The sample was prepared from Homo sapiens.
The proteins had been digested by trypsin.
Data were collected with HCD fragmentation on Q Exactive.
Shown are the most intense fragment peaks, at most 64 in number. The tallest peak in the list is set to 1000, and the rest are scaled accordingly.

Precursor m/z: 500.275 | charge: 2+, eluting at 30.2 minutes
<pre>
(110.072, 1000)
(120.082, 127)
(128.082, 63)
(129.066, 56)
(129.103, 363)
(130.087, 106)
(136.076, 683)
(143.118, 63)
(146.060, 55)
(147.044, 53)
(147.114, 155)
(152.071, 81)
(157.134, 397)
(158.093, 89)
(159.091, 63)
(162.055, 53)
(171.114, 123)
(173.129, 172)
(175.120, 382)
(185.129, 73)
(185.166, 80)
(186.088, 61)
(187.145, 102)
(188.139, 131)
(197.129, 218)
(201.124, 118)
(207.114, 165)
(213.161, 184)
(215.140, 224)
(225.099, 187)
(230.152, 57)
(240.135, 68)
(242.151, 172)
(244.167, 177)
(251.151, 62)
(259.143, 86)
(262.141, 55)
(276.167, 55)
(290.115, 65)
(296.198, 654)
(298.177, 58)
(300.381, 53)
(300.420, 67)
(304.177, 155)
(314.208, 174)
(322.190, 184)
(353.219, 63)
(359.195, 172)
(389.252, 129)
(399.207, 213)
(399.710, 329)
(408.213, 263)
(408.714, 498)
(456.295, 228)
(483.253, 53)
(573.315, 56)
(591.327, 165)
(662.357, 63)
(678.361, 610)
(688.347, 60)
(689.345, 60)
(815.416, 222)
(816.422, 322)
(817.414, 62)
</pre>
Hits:
  AIHSW[Oxidation]LTR, probability 0.90
Modified residues: oxidation on W5; Molecular formula: C45H70N14O12; Monoisotopic mass: 998.5298 Da; Intensity explained: 37%; Cleavages seen: 6 of 7; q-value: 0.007; Protein: Proteasome subunit beta type-4 (PSMB4, P28070); Residues: 132-139; Precursor neutral mass: 998.535 Da; Order not shown by the fragments: A1-I2
Fragment annotation: 110.072: Imm-H, 678.361: y5, 157.134: a2, 175.120: y1, 408.213: y6^2, 815.416: y6, 399.207: y6-18^2, 322.190: b3, 591.327: y4, 304.177: b3-18, 389.252: y3, 158.093: y1-17, 259.143: y2-17, 185.129: b2, 159.091: Imm-W, 573.315: y4-18, 276.167: y2